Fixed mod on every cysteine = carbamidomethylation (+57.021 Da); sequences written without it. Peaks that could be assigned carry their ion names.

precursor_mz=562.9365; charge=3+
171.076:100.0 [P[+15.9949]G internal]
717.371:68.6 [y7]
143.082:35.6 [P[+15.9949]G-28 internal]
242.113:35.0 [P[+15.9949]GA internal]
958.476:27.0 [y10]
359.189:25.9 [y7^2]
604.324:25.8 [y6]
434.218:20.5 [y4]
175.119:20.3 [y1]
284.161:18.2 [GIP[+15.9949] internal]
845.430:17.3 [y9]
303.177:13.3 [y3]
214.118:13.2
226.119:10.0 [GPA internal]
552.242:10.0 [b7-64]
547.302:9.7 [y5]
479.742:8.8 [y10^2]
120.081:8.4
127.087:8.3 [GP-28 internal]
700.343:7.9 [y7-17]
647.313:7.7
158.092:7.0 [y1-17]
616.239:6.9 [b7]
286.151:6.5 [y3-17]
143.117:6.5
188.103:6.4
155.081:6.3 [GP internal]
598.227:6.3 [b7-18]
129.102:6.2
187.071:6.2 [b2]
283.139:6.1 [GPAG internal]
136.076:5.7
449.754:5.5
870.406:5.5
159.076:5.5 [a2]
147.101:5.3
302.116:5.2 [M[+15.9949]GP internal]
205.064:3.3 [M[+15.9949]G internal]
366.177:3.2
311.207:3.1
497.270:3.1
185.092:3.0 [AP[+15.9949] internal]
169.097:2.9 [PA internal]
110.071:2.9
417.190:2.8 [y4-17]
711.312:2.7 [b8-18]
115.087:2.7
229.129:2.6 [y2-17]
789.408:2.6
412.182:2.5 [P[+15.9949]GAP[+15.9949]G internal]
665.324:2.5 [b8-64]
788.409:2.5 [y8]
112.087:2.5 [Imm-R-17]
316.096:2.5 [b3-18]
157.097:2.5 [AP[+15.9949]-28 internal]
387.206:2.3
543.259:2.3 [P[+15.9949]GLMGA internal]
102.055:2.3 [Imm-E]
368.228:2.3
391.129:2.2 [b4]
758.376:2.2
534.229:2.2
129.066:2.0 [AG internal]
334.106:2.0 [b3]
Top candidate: GEM[+15.9949]GPAGIP[+15.9949]GAP[+15.9949]GLMGAR
ID confidence: 0.90
Formula: C69H115N21O24S2; Precursor mass error: +0.7 ppm; Share of listed intensity explained: 85%; Bond coverage: 13 of 17; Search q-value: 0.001; Protein match: Collagen alpha-1(III) chain (COL3A1, P02461); Position in protein: 396-413; Protein's organism: Homo sapiens; Neutral mass: 1685.788 Da; Residues the ladder does not order: G1-E2, P5-G7, G16-A17

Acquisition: Sample organism: Homo sapiens. Recorded for this sample: material: normal palmar fascia explant tissue; clinical group: normal (carpal tunnel surgery control). Protease for the digest: trypsin. Instrument: Q Exactive.